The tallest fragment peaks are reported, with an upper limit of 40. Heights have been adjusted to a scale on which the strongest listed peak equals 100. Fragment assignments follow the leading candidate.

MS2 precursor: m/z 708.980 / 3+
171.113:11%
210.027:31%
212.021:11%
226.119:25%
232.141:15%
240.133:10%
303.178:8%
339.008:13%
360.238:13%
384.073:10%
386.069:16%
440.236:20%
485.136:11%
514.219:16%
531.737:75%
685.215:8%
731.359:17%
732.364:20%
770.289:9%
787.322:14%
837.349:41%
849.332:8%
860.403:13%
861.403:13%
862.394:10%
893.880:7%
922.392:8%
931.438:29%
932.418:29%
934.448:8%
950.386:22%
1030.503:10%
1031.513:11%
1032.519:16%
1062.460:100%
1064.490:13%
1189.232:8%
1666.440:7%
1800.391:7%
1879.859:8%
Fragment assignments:
y2+ +GR 232.141
y3+ +K 360.238
y7+ 837.349
y9+ +PQ 1062.460
y9++ 531.737
b8+ 787.322
b9+ +Y 950.386
b8-NH3+ 770.289
a2+ 171.113
a9+ 922.392
int. PQ 226.119
Call: TPQSNSDGYIPQC[Carbamidomethyl]SDDKGR (0.90)
PTMs: carbamidomethylation on C13; Chemical formula: C85H133N27O35S; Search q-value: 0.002; Measured neutral mass: 2123.918 Da; Stretches of unproven order: T1-G8, P11-Q12, C13-D16, G18-R19

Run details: The proteins underwent trypsin digestion. Peptide fragmentation: HCD.